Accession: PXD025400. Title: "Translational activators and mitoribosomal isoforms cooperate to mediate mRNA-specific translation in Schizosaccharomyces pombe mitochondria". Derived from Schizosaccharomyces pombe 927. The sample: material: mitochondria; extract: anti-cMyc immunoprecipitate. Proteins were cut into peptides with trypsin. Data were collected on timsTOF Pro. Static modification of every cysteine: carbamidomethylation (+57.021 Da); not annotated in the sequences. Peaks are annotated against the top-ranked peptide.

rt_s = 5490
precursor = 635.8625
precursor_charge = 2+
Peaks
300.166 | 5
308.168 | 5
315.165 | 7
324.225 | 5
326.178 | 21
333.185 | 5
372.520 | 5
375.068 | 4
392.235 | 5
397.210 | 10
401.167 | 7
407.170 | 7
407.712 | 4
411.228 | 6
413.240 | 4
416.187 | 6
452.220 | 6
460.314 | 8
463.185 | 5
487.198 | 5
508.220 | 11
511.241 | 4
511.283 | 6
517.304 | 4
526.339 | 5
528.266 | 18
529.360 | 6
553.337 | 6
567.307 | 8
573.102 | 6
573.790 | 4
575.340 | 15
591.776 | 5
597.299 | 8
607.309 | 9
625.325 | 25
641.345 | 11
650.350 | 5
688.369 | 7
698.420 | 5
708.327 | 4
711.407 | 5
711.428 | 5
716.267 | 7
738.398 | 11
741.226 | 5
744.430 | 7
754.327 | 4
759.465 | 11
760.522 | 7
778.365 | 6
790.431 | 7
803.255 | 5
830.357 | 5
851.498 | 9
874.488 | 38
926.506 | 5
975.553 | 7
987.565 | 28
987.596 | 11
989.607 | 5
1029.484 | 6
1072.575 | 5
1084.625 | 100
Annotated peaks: 1084.625: y10, 874.488: y8, 987.565: y9, 575.340: y5, 759.465: y7, 397.210: internal PLDA, 460.314: y4, 413.240: internal LDAL
What it could be: {"SVPLDALDLLSK": "very high, 99%"}
Mods: none; Mass error: -6.0 ppm; Share of listed intensity explained: 36%; Cleavages seen: 6 of 11; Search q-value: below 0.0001; Taxon: Schizosaccharomyces pombe; Residues the ladder does not order: S1-V2, A6-L7, L9-K12